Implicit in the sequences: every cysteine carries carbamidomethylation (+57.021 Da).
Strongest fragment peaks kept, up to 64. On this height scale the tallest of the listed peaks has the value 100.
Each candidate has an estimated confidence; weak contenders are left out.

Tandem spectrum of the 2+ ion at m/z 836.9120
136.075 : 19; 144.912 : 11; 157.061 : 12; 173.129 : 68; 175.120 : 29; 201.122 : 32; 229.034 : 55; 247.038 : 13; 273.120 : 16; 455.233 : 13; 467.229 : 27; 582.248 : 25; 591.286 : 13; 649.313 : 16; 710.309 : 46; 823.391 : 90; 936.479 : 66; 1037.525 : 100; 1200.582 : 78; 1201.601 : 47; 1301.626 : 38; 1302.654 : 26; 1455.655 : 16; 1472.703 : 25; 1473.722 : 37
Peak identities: y1 (175.12), y3 (467.23), y4 (582.25), y5 (710.31), y6 (823.39), y7 (936.48), y8 (1037.53), y9 (1200.58), y10 (1301.63), y12 (1472.70), b2 (201.12), y12-NH3 (1455.66), b5-H2O (455.23), a2 (173.13), GNT internal (273.12), immonium Y (136.08)
Best match: SLGNTYTLLQDYER
P(correct): 0.99
Mods: none
Formula: C73H113N19O26
Mass error: -0.6 ppm
Explained intensity: 75%
Protein: G-protein-signaling modulator 1 (GPSM1, Q86YR5)
Precursor neutral mass: 1671.809 Da
Cleavage: one end was not made by the enzyme
Stretches of unproven order: S1-L2, G3-N4, Y12-E13

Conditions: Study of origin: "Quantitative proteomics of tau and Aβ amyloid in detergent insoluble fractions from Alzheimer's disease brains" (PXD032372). Sample: Homo sapiens. Digestion was done with trypsin. Which instrument and fragmentation? Orbitrap Eclipse and HCD.